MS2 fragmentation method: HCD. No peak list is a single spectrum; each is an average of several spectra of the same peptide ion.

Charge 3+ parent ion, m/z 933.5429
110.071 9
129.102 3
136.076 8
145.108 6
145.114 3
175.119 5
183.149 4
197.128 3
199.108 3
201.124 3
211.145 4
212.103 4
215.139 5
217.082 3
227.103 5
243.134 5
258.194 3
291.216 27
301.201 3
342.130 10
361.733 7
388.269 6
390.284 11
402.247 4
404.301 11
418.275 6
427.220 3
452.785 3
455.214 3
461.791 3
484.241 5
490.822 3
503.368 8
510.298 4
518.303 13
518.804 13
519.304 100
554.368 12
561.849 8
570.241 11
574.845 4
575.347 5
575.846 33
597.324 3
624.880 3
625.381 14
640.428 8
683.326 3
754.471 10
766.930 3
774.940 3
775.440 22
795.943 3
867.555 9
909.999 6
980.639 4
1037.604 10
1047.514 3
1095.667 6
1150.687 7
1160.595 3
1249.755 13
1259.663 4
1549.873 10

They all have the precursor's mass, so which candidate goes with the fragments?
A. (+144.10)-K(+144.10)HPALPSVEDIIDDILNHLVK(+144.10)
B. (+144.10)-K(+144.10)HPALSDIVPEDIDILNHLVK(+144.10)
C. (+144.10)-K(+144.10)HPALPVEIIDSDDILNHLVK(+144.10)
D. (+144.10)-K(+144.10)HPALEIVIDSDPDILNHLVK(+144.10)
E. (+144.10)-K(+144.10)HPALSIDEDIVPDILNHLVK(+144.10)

The answer is B, (+144.10)-K(+144.10)HPALSDIVPEDIDILNHLVK(+144.10). b and y ion matches: 14 for A, 23 for B, 13 for C, 13 for D and 16 for E.

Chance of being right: 99%
Fragment annotation: b7++ (519.304) | b8++ (575.846) | y1+ (291.216) | y12++ (775.440) | b9++ (625.381) | b9+ (1249.755) | b2+ (554.368) | y2+ (390.284) | PEDID internal (570.241) | y5+ (754.471) | PED internal (342.130) | b7+ (1037.604) | y12+ (1549.873) | y6+ (867.555) | immonium H (110.071) | y4+ (640.428) | y3+ (503.368) | b4++ (361.733) | b8+ (1150.687) | b5++ (418.275) | whole tag (145.108) | b14++ (909.999) | y8+ (1095.667) | PE internal (227.103) | PALSD internal (484.241) | b7-H2O++ (510.298) | y7+ (980.639) | b12++ (795.943) | VP internal (197.128) | LS internal (201.124) | y7++ (490.822) | PEDI internal (455.214) | b6-H2O++ (452.785) | b6++ (461.791) | y12-NH3++ (766.930) | PEDIDI internal (683.326) | PE-CO internal (199.108) | PALSDI internal (597.324)